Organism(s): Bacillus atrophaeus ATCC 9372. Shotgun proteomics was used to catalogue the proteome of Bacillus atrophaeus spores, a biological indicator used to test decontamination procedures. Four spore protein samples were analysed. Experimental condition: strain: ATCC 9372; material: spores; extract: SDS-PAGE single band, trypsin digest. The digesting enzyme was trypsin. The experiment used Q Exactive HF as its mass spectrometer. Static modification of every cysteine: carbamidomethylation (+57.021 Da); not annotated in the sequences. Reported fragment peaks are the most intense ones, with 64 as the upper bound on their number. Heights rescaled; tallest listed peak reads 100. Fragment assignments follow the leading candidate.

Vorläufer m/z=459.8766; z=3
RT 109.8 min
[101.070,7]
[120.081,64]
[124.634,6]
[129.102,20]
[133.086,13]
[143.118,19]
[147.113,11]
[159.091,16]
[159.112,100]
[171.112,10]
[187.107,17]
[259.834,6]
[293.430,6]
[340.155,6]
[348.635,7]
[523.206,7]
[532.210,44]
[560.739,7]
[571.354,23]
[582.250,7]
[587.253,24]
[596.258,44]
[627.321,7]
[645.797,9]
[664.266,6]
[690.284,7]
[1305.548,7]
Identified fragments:
imm F: 120.081
y1-H2O: 129.102
internal VA-CO: 143.118
y1: 147.113
imm W: 159.091
a2: 159.112
internal VA: 171.112
b2: 187.107
y9++: 560.739
y10-H2O++: 587.253
y10++: 596.258
y11++: 645.797
Possible sequences:
1) SVAVWDFGPSFK and a calcium ion in place of two protons (+37.947 Da), position not fixed by the fragments | about even
Measured neutral mass: 1376.608 Da